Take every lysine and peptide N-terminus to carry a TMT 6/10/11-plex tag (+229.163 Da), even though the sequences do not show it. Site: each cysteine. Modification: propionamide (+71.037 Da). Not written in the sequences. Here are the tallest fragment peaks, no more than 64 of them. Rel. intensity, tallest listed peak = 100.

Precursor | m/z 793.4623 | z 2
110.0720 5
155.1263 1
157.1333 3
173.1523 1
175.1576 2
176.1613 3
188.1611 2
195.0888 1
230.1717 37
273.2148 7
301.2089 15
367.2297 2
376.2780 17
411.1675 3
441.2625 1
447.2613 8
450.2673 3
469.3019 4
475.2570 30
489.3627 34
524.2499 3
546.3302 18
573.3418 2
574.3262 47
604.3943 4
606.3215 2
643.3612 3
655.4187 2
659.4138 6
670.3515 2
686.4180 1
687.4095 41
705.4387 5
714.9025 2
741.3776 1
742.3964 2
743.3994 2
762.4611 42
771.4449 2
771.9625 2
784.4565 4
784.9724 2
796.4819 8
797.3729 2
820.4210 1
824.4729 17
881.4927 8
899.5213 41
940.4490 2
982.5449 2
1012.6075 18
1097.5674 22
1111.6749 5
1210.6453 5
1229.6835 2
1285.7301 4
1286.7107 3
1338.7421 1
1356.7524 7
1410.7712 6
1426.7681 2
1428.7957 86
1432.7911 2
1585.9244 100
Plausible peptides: {"ACVIHGTDLK": "confident"}
Formula: C64[13C]8H122N16[15N]2O19S
Calculated mass: 1584.9063 Da
Mass error: +2.3 ppm
Share of listed intensity explained: 77%
Bonds covered: 9 of 9
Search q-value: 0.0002
From protein: Sodium/potassium-transporting ATPase subunit alpha-3 (Atp1a3, Q6PIC6)
Location: 652-661
Protein's organism: Mus musculus
Precursor neutral mass: 1584.910 Da
Stretches of unproven order: none
Annotation:
1585.9244	prec+
574.3262	b3+
762.4611	y5+
899.5213	y6+
687.4095	b4+
230.1717	cleaved tag
489.3627	y2+
475.2570	b2+
1097.5674	b8+
1012.6075	y7+
546.3302	a3+
824.4729	b5+
376.2780	y1+
301.2089	b1+
447.2613	a2+
881.4927	b6+
273.2148	a1+
659.4138	a4+
705.4387	y4+
1210.6453	b9+
1111.6749	y8+
110.0720	Imm-H
784.4565	prec-H2O++
1285.7301	y9+
604.3943	y3+
450.2673	y6++
643.3612	y9++
411.1675	internal HGTD
982.5449	b7+
441.2625	y6-H2O++
195.0888	internal HG

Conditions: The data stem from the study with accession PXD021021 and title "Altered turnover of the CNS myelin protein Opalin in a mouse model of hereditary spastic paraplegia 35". The sample is from Mus musculus. Sample details: material: brain myelin; mixed conditions: wild type and FA2H knockout at 6, 13 and 17 months. Enzyme used for proteolysis: trypsin. Measurements were performed with LTQ Orbitrap Velos as the instrument. Processing: isotope clusters collapsed and converted to charge 1; other peaks left as measured.